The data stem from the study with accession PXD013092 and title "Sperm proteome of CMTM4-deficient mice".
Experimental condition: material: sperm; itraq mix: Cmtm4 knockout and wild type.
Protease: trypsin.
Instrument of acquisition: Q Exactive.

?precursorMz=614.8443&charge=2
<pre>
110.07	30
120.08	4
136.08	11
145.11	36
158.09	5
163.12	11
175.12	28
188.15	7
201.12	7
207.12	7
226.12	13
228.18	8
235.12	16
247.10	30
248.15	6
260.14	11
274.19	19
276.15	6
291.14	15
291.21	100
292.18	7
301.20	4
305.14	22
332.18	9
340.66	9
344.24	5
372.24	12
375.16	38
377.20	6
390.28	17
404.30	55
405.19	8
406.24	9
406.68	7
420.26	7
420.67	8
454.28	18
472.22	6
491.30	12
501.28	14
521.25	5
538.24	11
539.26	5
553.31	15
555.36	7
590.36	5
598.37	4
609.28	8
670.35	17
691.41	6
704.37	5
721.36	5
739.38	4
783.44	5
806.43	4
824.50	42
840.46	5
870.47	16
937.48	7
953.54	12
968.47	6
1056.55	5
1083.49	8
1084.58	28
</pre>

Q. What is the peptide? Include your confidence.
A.
  [iTRAQ4plex]-MEPATPLAVR: 99%

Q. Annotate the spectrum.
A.
cleaved tag: 145.11
y(1)-NH3: 158.09
y(1): 175.12
a(1): 248.15
y(2): 274.19
b(1): 276.15
a(2): 377.20
b(2): 405.19
y(5): 555.36
y(8): 824.50
y(9): 953.54

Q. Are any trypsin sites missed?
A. No missed cleavages.